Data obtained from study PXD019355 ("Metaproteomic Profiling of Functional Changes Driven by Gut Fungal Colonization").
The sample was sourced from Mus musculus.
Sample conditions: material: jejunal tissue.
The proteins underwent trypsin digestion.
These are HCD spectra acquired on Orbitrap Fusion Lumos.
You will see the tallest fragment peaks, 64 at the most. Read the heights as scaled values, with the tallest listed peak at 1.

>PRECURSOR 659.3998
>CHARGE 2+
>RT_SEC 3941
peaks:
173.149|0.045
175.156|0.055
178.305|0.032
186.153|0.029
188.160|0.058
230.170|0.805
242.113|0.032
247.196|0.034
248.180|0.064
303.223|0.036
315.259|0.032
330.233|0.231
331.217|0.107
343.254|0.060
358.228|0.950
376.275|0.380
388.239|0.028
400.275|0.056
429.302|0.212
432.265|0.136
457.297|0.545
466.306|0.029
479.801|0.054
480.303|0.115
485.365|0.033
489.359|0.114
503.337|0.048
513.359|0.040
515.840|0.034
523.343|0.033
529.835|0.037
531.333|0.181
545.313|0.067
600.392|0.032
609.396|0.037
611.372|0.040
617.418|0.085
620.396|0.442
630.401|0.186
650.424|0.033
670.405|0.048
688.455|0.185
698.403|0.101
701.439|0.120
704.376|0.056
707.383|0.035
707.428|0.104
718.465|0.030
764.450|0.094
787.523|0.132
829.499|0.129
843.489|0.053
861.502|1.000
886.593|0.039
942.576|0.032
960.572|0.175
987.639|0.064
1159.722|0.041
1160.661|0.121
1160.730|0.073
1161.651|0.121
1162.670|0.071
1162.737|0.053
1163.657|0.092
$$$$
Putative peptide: (+229.16)-QVPGSPFK(+229.16)
Confidence: 0.99
Could also be: none close
Modifications: a TMT 6/10/11-plex tag on the N-terminus and a TMT 6/10/11-plex tag on K8
Formula: C56[13C]8H102N12[15N]2O15
Calculated monoisotopic mass: 1316.7858 Da
Share of listed intensity explained: 61%
Bonds covered: 7 of 7
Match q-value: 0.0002
Source protein: Filamin-A (Flna, Q8BTM8)
Protein positions: 1432-1439
Species: Mus musculus
Stretches of unproven order: none
Annotated peaks:
ion	m/z
y6	861.502
b1	358.228
cleaved tag	230.170
b2	457.297
y3	620.396
y1	376.275
a1	330.233
a2	429.302
y7	960.572
y4	707.428
b5	698.403
y5	764.450
y6-H2O	843.489
a5	670.405
b4	611.372
y2	523.343
int PGS	242.113